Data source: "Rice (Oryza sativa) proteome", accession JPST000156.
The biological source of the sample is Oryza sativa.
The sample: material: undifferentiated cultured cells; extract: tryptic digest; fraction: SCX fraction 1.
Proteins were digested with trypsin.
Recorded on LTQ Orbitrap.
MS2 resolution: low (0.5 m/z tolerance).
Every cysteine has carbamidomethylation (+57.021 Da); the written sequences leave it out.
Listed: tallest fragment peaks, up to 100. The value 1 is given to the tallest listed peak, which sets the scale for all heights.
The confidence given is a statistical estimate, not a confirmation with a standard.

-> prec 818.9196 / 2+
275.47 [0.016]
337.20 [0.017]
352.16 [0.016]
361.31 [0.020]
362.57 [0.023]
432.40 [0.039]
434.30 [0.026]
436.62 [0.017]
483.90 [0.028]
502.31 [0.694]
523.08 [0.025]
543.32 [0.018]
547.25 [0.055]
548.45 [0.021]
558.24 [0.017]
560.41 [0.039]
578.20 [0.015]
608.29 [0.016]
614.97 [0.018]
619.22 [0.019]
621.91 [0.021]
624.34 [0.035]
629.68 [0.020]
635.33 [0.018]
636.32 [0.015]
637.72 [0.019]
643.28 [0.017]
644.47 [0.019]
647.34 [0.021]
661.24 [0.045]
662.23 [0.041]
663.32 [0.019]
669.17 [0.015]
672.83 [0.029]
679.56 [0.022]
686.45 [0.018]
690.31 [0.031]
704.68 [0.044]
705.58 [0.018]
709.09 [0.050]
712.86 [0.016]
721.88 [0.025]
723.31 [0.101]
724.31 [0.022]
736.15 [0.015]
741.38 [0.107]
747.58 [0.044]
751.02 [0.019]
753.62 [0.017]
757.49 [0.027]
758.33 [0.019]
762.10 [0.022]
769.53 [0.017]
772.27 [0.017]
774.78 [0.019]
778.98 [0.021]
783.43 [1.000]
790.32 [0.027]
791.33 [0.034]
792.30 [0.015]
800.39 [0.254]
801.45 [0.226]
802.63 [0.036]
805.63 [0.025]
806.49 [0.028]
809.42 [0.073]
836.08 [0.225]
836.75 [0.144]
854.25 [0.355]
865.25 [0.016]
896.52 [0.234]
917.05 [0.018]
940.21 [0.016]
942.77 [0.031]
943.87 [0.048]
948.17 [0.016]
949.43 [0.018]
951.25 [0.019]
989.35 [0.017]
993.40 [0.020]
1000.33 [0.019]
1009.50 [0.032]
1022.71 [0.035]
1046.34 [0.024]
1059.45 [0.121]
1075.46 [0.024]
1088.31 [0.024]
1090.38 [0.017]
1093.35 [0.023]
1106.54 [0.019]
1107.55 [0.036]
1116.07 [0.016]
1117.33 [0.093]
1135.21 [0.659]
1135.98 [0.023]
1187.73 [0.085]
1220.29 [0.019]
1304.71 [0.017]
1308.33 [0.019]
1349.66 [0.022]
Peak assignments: 361.31 b(4)-H2O, 502.31 y(4), 560.41 b(6)-H2O, 709.09 y(13) 2+, 723.31 b(7)-H2O, 741.38 b(7), 783.43 y(7), 854.25 b(8), 896.52 y(8), 1059.45 y(9), 1107.55 a(11), 1117.33 b(11)-H2O, 1187.73 y(10)
Peptide call: GYTGAQYLPAIPTER
Assignment confidence: 0.99
PTMs: none; Formula: C74H113N19O23; Calculated monoisotopic mass: 1635.8257 Da; Precursor mass error: -0.6 ppm; Bond coverage: 6 of 14; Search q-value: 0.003; Observed mass: 1635.825 Da; Order not shown by the fragments: G1-Y2, T3-A5, P9-I11, P12-R15